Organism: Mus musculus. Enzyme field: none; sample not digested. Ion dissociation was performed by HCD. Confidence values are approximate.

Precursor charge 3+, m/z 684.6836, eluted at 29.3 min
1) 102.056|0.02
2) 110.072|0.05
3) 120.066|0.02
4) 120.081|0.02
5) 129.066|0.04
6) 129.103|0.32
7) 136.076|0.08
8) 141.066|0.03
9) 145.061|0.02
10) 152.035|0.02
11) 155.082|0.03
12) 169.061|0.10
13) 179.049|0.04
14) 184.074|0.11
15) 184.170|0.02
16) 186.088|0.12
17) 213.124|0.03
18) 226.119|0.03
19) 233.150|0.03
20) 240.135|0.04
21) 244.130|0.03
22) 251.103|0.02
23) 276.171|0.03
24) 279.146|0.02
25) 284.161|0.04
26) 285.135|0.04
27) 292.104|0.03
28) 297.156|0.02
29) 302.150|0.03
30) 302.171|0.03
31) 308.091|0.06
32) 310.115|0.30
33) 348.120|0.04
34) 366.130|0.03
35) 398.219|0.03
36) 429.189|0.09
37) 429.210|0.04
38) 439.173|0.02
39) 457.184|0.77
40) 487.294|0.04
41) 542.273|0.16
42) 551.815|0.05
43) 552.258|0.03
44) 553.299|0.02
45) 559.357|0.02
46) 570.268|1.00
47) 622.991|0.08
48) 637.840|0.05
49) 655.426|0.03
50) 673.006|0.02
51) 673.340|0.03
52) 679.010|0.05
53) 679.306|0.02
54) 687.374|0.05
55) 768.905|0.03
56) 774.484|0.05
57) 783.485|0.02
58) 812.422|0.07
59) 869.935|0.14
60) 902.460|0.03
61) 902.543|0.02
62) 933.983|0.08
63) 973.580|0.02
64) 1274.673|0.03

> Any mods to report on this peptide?
None to report.

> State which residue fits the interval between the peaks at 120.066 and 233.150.
A difference of 113.084 is observed; it matches leucine or isoleucine (L/I), residue mass 113.084.

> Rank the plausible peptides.
1. GQKDSYVGDEAQSKRGILT (99%)

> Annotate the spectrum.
{"102.056": "y1-H2O", "120.066": "y1", "136.076": "immonium Y", "169.061": "b2-NH3", "186.088": "b2", "233.150": "y2", "297.156": "b3-NH3", "348.120": "int. DSY-H2O", "366.130": "int. DSY", "429.210": "b4", "487.294": "y9²⁺", "551.815": "y10²⁺", "559.357": "y5", "622.991": "y17³⁺", "637.840": "y12²⁺", "679.010": "parent-NH3³⁺", "679.306": "b6", "687.374": "y13²⁺", "768.905": "y14²⁺", "774.484": "y7", "812.422": "y15²⁺", "869.935": "y16²⁺", "902.543": "y8", "933.983": "y17²⁺", "973.580": "y9", "1274.673": "y12"}